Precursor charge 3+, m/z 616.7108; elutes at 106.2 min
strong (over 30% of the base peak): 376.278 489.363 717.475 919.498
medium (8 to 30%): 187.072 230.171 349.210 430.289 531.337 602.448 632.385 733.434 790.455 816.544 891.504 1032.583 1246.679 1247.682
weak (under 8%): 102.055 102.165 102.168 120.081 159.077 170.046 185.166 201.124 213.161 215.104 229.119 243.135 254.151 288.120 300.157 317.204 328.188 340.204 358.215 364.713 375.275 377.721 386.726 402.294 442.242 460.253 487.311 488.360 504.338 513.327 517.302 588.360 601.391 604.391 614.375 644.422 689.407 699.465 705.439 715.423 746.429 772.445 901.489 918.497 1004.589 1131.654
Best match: [+229.1629]-SITTTGELVDIIK[+229.1629], 0.99
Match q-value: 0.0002 | Protein match: Ribosomal RNA small subunit methyltransferase H (rsmH, B8FT64) | Measured neutral mass: 1847.111 Da | Order not shown by the fragments: none
Peaks accounted for:
919.498: b7
489.363: y2
376.278: y1
717.475: y4
790.455: b6
602.448: y3
1032.583: b8
733.434: b5
891.504: a7
632.385: b4
230.171: whole tag
531.337: b3
816.544: y5
430.289: b2
1247.682: b10 isotope
1246.679: b10
187.072: int(GE)
614.375: b4-H2O
317.204: b1
328.188: int(LVD)
201.124: int(DI-CO)
715.423: b5-H2O
102.055: immonium E
288.120: int(TGE)
772.445: b6-H2O
185.166: int(LV-CO)
1004.589: a8
402.294: a2
159.077: int(TG)
513.327: b3-H2O
705.439: a5
213.161: int(LV)
215.104: int(VD)
604.391: a4
901.489: b7-H2O
243.135: int(EL)
300.157: int(GEL)
1131.654: b9
229.119: int(DI)
699.465: y4-H2O

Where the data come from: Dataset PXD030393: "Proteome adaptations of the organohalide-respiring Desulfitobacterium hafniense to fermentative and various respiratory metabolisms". Sample organism: Desulfitobacterium hafniense DCB-2. Sample details: strain: DCB-2; material: cells; extract: OFF-Gel peptide fraction; fraction: 02. Protein cleavage by trypsin. The measurements used Orbitrap Fusion Lumos as the mass spectrometer and HCD for fragmentation.